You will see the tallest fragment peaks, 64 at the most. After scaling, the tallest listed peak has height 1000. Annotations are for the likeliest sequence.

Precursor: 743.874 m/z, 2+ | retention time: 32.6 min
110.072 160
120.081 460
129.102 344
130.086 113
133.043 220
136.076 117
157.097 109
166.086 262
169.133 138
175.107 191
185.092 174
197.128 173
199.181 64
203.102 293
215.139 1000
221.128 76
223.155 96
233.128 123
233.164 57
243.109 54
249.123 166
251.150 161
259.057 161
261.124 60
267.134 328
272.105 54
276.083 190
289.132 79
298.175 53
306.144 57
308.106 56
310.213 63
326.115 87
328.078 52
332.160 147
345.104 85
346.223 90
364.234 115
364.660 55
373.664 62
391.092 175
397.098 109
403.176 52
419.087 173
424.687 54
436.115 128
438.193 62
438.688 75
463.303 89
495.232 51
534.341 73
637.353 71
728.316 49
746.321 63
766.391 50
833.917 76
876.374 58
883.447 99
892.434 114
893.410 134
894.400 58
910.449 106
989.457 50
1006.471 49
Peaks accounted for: 120.08 immonium F, 133.04 a1, 166.09 y1, 249.12 y2-H2O, 267.13 y2, 272.11 b2-NH3, 289.13 b2, 364.66 b6-H2O++, 373.66 b6++, 403.18 b3, 438.19 b7-H2O++, 438.69 b7-NH3++, 495.23 b8-NH3++, 728.32 b6-H2O, 746.32 b6, 876.37 b7-NH3, 989.46 b8-NH3, 1006.47 b8
Top hit: C[Carbamidomethyl]KNQNTFLLTTF
Estimated confidence: very high, 99%
Modified residues: carbamidomethylation on C1; Formula: C66H103N17O20S; Monoisotopic mass: 1485.7286 Da; Bonds covered: 6 of 11; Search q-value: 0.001; From protein: Non-secretory ribonuclease (RNASE2, P10153); Location: 64-75; Organism: Homo sapiens; Precursor neutral mass: 1485.733 Da; Cleavage: one end was not made by the enzyme

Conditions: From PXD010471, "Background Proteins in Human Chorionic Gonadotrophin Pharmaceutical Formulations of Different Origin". The biological material was derived from Homo sapiens. Digestion protease: trypsin. Instrument: Q Exactive (fragmentation by HCD).